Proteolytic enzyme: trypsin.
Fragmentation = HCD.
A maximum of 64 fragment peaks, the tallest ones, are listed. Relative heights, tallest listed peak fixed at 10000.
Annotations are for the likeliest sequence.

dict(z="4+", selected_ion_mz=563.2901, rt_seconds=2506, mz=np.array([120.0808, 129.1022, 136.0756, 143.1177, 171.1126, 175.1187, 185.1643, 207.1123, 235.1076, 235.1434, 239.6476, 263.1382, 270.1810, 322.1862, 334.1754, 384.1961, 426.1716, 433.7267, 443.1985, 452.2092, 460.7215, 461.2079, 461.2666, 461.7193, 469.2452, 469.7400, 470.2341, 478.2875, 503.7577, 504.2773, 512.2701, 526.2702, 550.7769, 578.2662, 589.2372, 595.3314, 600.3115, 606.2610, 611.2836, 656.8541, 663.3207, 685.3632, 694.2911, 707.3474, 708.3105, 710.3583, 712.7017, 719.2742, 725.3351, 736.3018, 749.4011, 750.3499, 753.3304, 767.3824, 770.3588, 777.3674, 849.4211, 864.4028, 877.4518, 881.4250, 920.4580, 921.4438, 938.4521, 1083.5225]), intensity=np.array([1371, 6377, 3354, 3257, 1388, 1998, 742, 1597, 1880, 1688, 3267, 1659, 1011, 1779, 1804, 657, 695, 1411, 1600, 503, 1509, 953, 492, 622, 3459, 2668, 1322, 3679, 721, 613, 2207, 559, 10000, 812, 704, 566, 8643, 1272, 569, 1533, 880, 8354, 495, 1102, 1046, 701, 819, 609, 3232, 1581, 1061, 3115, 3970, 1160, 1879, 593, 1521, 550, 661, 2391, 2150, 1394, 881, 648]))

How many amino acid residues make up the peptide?
The peptide has 19 residues.

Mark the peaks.
550.7769 y9++ | 600.3115 y10++ | 685.3632 y12++ | 753.3304 b6 | 478.2875 y3 | 469.2452 y8++ | 136.0756 imm(Y) | 239.6476 y3++ | 143.1177 internal-GI-CO | 725.3351 a6 | 750.3499 y6-NH3 | 881.4250 b7 | 920.4580 y8-NH3 | 175.1187 y1 | 235.1076 internal-YA | 334.1754 internal-VYA | 322.1862 y2 | 235.1434 internal-VY-CO | 263.1382 internal-VY | 443.1985 b4 | 207.1123 internal-YA-CO | 736.3018 b6-NH3 | 656.8541 y11++ | 849.4211 y7-NH3 | 460.7215 b8-H2O++ | 433.7267 y7++ | 171.1126 internal-GI | 120.0808 imm(F) | 606.2610 b5 | 767.3824 y6 | 270.1810 internal-GIV | 938.4521 b8 | 663.3207 y5-NH3 | 712.7017 y18+++ | 578.2662 a5 | 589.2372 b5-NH3 | 426.1716 b4-NH3 | 384.1961 y6++ | 1083.5225 y9-NH3 | 595.3314 internal-RYFK | 526.2702 b9++ | 864.4028 b7-NH3

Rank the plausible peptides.
1) NGDRYFKGIVYAVSSDRFR [99%]

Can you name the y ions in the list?
y1, y2, y3, y6, y7, y8, y9, y10, y11, y12 and y18.

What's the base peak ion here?
m/z 550.7769 = y9++; the last 9 residues (YAVSSDRFR), charge 2+.